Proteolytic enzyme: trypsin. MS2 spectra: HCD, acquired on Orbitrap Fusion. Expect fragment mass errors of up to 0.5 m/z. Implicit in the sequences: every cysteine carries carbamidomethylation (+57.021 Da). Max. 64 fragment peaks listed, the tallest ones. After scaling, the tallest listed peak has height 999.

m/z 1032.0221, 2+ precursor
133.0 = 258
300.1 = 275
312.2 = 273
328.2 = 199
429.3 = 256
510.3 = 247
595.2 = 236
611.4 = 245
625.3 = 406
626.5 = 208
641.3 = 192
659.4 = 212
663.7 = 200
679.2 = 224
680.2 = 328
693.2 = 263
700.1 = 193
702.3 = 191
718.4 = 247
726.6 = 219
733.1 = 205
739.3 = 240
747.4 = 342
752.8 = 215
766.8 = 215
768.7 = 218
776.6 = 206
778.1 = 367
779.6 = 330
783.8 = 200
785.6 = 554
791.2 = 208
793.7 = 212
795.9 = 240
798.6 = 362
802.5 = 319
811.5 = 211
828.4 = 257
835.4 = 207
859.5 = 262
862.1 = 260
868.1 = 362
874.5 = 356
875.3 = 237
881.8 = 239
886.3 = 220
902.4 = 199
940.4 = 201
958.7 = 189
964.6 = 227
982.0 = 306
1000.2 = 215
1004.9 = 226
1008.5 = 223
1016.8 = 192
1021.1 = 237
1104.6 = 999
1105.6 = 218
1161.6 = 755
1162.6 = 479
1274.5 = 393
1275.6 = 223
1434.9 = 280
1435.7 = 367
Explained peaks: [(510.3, "y4"), (625.3, "y5 +N[Deamidated]"), (1104.6, "y10"), (1161.6, "y11 +G"), (1274.5, "y12 +I"), (718.4, "y13++ +C"), (940.4, "y17++"), (300.1, "b3 +LAD"), (429.3, "b4 +E"), (902.4, "b8"), (611.4, "b6-H2O"), (874.5, "a8"), (626.5, "y5 isotope"), (1105.6, "y10 isotope"), (1162.6, "y11 isotope"), (1275.6, "y12 isotope")]
Proposed peptide: LADESICIGPPLATN[Deamidated]SYLK
Estimated confidence: 0.98
Mods: deamidation on N15
Elemental formula: C91H147N21O31S
Calculated mass: 2062.0293 Da
Matched intensity: 32%
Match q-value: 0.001